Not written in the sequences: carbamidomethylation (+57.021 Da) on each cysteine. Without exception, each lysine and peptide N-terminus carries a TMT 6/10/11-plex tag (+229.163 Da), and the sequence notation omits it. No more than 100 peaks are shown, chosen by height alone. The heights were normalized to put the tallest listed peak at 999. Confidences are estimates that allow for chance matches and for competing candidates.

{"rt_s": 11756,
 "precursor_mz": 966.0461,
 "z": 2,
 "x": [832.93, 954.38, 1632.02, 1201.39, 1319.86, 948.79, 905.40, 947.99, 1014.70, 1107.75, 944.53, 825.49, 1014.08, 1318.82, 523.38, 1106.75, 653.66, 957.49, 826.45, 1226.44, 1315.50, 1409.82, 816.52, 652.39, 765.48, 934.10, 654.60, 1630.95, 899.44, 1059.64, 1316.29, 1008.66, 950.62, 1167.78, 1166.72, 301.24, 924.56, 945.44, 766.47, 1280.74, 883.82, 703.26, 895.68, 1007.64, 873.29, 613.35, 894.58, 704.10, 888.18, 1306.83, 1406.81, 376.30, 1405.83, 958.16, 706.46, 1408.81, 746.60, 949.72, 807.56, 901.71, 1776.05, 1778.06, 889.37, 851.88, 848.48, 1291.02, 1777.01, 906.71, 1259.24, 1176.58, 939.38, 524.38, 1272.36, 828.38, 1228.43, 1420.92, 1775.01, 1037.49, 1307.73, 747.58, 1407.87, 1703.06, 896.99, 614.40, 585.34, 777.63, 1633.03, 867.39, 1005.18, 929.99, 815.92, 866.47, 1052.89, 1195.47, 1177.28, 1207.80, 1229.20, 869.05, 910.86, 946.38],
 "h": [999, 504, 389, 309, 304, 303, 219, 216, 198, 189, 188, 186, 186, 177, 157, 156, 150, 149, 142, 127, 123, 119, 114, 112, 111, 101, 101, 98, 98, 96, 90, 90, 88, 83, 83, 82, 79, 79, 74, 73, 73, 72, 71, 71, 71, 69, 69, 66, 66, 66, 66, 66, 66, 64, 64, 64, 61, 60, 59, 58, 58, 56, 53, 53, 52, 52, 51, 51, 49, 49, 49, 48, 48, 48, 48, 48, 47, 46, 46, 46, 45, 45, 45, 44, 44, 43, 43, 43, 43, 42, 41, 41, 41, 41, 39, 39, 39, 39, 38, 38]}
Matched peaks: [(376.30, "y1"), (523.38, "y2"), (652.39, "y3"), (765.48, "y4"), (894.58, "y5"), (1007.64, "y6"), (1106.75, "y7"), (1318.82, "y9"), (1630.95, "y12"), (301.24, "b1"), (613.35, "b4"), (825.49, "b6"), (924.56, "b7"), (1037.49, "b8"), (1166.72, "b9"), (1408.81, "b11"), (585.34, "a4"), (524.38, "y2+i")]
Top candidate: APNTPDVLEIEFK [fairly confident, 90%]
Elemental formula: C83[13C]8H145N17[15N]2O26 | Precursor error: -2.1 ppm | Intensity explained: 17% | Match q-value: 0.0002 | Protein: Argininosuccinate synthase (Ass1, P09034) | Location: 216-228 | Species: Rattus norvegicus | Residues whose order the peaks leave open: P2-T4, P5-D6

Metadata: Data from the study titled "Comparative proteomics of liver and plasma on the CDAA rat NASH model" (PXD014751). Biological source: Rattus norvegicus. Recorded for this sample: strain: Han Wistar (RjHan:WI); time: 12 weeks on diet; diet: CDAA and CSAA animals mixed in one TMT plex. Proteolytic enzyme: trypsin. Acquisition details: instrument Orbitrap Fusion Lumos, fragmentation CID. Low-resolution MS/MS; allow 0.5 m/z on fragment masses.